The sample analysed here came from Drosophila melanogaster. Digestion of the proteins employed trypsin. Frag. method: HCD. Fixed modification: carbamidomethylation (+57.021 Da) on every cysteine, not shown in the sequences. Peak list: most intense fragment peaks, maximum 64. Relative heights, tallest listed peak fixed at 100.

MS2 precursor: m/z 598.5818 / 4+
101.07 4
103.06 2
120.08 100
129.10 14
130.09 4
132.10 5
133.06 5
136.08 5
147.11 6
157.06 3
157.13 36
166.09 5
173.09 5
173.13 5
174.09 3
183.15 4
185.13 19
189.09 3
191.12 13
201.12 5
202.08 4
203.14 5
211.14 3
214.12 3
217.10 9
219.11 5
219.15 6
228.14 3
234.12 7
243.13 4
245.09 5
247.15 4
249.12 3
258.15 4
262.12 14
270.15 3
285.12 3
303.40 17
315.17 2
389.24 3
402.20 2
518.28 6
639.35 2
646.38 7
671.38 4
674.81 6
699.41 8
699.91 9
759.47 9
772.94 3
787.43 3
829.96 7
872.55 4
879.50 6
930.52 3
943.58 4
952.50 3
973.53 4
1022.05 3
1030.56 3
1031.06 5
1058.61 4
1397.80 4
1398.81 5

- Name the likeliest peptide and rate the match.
  LAFNSTVNFPNKDAILKELEK, very strong

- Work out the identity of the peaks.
  y1 = 147.11, y3 = 389.24, y4 = 518.28, y5 = 646.38, y6 = 759.47, y7 = 872.55, y8 = 943.58, y9 = 1058.61, y12 = 1397.80, y12++ = 699.41, y13++ = 772.94, y14++ = 829.96, y15++ = 879.50, y17++ = 973.53, y18++ = 1030.56, b2 = 185.13, y1-H2O = 129.10, y1-NH3 = 130.09, y2-H2O = 258.15, y18-NH3++ = 1022.05, a2 = 157.13, int(TV-CO) = 173.13, int(NS-CO) = 174.09, int(ST) = 189.09, int(AF-CO) = 191.12, int(TV) = 201.12, int(NS) = 202.08, int(VN) = 214.12, int(AF) = 219.11, int(FN-CO) = 234.12, int(EL) = 243.13, int(FN) = 262.12, int(TVN) = 315.17, int(NSTV) = 402.20, int(PNKDAI) = 639.35, immonium F = 120.08, y12++ isotope = 699.91, y18++ isotope = 1031.06, y12 isotope = 1398.81

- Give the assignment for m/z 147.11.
  m/z 147.11: y1, the last residue (K), charge 1+.

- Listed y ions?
  y1, y3, y4, y5, y6, y7, y8, y9, y12, y13, y14, y15, y17 and y18.

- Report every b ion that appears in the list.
  b2.

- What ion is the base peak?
  Identity of m/z 120.08: immonium F - the immonium ion of phenylalanine.